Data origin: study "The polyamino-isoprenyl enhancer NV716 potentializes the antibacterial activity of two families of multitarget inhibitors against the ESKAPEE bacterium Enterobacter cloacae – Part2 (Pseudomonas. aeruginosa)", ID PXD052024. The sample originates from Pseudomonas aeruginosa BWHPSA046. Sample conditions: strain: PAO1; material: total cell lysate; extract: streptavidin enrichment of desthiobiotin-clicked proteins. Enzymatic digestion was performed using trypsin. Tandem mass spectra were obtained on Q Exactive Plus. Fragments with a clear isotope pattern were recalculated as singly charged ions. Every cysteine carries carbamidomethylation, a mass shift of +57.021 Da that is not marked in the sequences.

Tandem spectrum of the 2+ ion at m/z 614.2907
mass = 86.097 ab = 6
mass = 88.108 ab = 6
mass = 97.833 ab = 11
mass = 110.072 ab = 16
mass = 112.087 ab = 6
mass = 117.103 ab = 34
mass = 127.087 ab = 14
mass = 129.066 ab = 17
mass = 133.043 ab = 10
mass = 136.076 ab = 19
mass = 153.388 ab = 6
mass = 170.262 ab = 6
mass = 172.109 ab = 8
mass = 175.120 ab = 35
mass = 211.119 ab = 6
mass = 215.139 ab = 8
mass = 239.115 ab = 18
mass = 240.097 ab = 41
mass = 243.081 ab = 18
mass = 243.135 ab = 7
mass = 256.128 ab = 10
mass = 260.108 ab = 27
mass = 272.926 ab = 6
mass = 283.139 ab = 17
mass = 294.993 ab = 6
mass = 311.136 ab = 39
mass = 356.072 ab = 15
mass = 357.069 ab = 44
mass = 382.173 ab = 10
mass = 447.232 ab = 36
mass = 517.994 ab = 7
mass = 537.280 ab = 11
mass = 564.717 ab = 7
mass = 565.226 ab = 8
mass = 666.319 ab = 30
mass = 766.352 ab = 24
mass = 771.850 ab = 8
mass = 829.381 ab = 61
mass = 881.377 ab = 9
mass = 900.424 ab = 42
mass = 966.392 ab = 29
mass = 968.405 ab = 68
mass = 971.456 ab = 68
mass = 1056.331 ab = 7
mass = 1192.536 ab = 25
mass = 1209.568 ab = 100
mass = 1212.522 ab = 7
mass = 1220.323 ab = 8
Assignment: QQAAYEQAYR
Match probability: 0.99
Chemical formula: C53H78N16O18
Monoisotopic mass: 1226.5680 Da
Precursor error: -0.9 ppm
Share of listed intensity explained: 37%
Bond coverage: 6 of 9
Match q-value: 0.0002
Source protein: Xylulose kinase (xylB, A0A643IZY3)
Organism: Pseudomonas aeruginosa
Order not fixed by the main ion series: Q7-Y9
Peak assignments:
mass = 86.097 ab = 6 ion = ?
mass = 88.108 ab = 6 ion = ?
mass = 97.833 ab = 11 ion = ?
mass = 110.072 ab = 16 ion = ?
mass = 112.087 ab = 6 ion = immonium R-NH3
mass = 117.103 ab = 34 ion = ?
mass = 127.087 ab = 14 ion = ?
mass = 129.066 ab = 17 ion = ?
mass = 133.043 ab = 10 ion = ?
mass = 136.076 ab = 19 ion = immonium Y
mass = 153.388 ab = 6 ion = ?
mass = 170.262 ab = 6 ion = ?
mass = 172.109 ab = 8 ion = ?
mass = 175.120 ab = 35 ion = y(1)+
mass = 211.119 ab = 6 ion = ?
mass = 215.139 ab = 8 ion = ?
mass = 239.115 ab = 18 ion = b(2)-H2O+
mass = 240.097 ab = 41 ion = b(2)-NH3+
mass = 243.081 ab = 18 ion = ?
mass = 243.135 ab = 7 ion = ?
mass = 256.128 ab = 10 ion = ?
mass = 260.108 ab = 27 ion = ?
mass = 272.926 ab = 6 ion = ?
mass = 283.139 ab = 17 ion = ?
mass = 294.993 ab = 6 ion = ?
mass = 311.136 ab = 39 ion = b(3)-NH3+
mass = 356.072 ab = 15 ion = ?
mass = 357.069 ab = 44 ion = ?
mass = 382.173 ab = 10 ion = b(4)-NH3+
mass = 447.232 ab = 36 ion = ?
mass = 517.994 ab = 7 ion = ?
mass = 537.280 ab = 11 ion = y(4)+
mass = 564.717 ab = 7 ion = ?
mass = 565.226 ab = 8 ion = ?
mass = 666.319 ab = 30 ion = y(5)+
mass = 766.352 ab = 24 ion = ?
mass = 771.850 ab = 8 ion = ?
mass = 829.381 ab = 61 ion = y(6)+
mass = 881.377 ab = 9 ion = ?
mass = 900.424 ab = 42 ion = y(7)+
mass = 966.392 ab = 29 ion = ?
mass = 968.405 ab = 68 ion = ?
mass = 971.456 ab = 68 ion = y(8)+
mass = 1056.331 ab = 7 ion = ?
mass = 1192.536 ab = 25 ion = ?
mass = 1209.568 ab = 100 ion = ?
mass = 1212.522 ab = 7 ion = ?
mass = 1220.323 ab = 8 ion = ?